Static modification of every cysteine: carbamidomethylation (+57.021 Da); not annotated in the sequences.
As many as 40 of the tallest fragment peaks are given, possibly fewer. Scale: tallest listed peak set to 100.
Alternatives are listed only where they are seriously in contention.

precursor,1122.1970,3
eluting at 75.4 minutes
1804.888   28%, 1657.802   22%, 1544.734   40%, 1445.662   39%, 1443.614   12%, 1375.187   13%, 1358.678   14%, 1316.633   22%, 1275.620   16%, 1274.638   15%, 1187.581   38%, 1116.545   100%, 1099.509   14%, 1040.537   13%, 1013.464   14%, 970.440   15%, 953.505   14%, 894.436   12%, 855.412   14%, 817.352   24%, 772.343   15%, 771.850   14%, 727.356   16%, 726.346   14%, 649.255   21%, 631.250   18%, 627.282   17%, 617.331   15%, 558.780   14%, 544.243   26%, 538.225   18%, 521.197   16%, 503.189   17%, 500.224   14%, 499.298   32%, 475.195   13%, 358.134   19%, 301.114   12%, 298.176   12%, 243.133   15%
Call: YGAGGDQPAPVTMDTVFIVEEAPCNKNIQDK (fairly high, 90%)
Modified residues: only the fixed ones | Formula: C145H226N38O50S2 | Precursor mass error: -1.8 ppm | Intensity explained: 73% | Cleavages seen: 12 of 30 | From protein: VWFD domain-containing protein (DPMN_105036, A0A9D4H8U5) | Species: Dreissena polymorpha | Precursor neutral mass: 3363.569 Da | Stretches of unproven order: Y1-D6, P8-A9, P10-V11, T12-V16, P23-K26, N27-K31
Fragment matches: 1116.55 y9 | 1544.73 y13 | 1445.66 y12 | 1187.58 y10 | 1804.89 y15 | 544.24 internal-PVTMD | 817.35 b9 | 1657.80 y14 | 1316.63 y11 | 649.26 b7 | 358.13 internal-GGDQ | 631.25 b7-H2O | 503.19 b6-H2O | 521.20 b6 | 727.36 internal-PCNKNI | 617.33 y5 | 1274.64 y22++ | 1013.46 b11 | 500.22 internal-PCNK | 1099.51 y9-NH3 | 1358.68 y24++ | 558.78 y9++ | 298.18 internal-PVT | 301.11 internal-GDQ | 1443.61 b15-H2O | 894.44 y15-NH3++

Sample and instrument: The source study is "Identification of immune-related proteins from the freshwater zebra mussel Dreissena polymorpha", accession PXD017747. Biological source: Dreissena polymorpha. For digestion, trypsin was used. The peptides were measured on Q Exactive HF.